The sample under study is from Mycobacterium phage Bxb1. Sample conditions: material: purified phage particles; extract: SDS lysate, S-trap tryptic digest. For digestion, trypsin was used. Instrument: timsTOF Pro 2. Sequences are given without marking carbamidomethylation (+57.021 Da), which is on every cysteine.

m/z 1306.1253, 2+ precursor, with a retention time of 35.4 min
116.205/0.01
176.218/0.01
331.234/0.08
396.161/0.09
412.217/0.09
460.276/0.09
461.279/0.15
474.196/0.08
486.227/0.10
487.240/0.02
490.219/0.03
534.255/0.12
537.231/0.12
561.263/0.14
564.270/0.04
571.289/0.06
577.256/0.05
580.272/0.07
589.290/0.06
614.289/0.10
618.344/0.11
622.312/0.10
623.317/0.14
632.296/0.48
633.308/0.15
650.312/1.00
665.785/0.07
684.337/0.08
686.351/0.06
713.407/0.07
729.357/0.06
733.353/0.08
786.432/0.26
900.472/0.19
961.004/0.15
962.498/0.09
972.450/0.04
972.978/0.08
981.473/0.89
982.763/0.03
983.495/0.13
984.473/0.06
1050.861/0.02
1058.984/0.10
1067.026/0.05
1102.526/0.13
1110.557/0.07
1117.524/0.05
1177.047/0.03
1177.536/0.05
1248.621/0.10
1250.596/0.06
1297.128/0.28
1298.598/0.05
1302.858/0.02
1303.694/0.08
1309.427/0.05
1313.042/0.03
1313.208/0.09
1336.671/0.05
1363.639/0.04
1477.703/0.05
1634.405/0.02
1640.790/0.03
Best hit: AASYSGLPPQYLSSSSDNPASAEAIK - 0.90
Modified residues: none; Formula: C113H175N29O42; Calculated mass: 2610.2449 Da; Mass error: -3.4 ppm; Explained intensity: 54%; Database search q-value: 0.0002; Protein: Portal protein (11, Q9B0B0); Position in protein: 326-351; Precursor neutral mass: 2610.236 Da
Annotation:
| m/z | ion |
|---|---|
| 331.23 | y3 |
| 460.28 | y4 |
| 618.34 | y6 |
| 786.43 | y8 |
| 900.47 | y9 |
| 1102.53 | y11 |
| 1363.64 | y14 |
| 981.47 | y19++ |
| 537.23 | b6 |
| 650.31 | b7 |
| 1248.62 | b12 |
| 632.30 | b7-H2O |
| 729.36 | b8-H2O |
| 1117.52 | b11-H2O |
| 1297.13 | prec-H2O++ |
| 686.35 | int(PPQYLS) |